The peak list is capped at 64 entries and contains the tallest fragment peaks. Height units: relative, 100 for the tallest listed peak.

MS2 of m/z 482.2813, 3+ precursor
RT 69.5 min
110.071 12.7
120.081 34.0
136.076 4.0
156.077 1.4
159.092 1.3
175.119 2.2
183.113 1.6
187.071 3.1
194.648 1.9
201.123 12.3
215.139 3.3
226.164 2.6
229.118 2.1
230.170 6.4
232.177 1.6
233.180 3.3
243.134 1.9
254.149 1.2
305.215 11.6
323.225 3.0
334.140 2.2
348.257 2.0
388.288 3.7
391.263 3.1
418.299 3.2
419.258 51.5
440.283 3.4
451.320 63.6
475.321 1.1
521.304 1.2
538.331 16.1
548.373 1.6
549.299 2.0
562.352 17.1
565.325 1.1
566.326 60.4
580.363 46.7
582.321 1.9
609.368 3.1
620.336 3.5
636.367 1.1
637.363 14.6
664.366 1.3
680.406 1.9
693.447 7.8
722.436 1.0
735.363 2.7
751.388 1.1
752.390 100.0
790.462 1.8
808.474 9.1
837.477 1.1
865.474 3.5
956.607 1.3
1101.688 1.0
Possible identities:
  [TMTpro]-NFADLEK[TMTpro] (confidence 0.99)
Modified residues: a TMTpro tag on the N-terminus and a TMTpro tag on K7; Calculated mass: 1443.8219 Da; Cleavages seen: 6 of 6; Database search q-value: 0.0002; Organism: Rattus norvegicus; Residues the ladder does not order: none
Fragment ions:
| m/z | ion |
|---|---|
| 451.320 | y1+ |
| 226.164 | y1++ |
| 580.363 | y2+ |
| 693.447 | y3+ |
| 808.474 | y4+ |
| 419.258 | b1+ |
| 566.326 | b2+ |
| 637.363 | b3+ |
| 752.390 | b4+ |
| 865.474 | b5+ |
| 562.352 | y2-H2O+ |
| 790.462 | y4-H2O+ |
| 549.299 | b2-NH3+ |
| 620.336 | b3-NH3+ |
| 735.363 | b4-NH3+ |
| 391.263 | a1+ |
| 538.331 | a2+ |
| 609.368 | a3+ |
| 837.477 | a5+ |
| 187.071 | int. AD |
| 201.123 | int. DL-CO |
| 215.139 | int. LE-CO |
| 229.118 | int. DL |
| 243.134 | int. LE |
| 334.140 | int. FAD |
| 120.081 | immonium F |
| 305.215 | whole tag |

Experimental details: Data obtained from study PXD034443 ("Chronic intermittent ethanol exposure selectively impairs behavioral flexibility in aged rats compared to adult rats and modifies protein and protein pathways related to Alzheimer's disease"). Material from Rattus norvegicus was analysed. The sample was digested using trypsin. The peptides were measured on Q Exactive HF.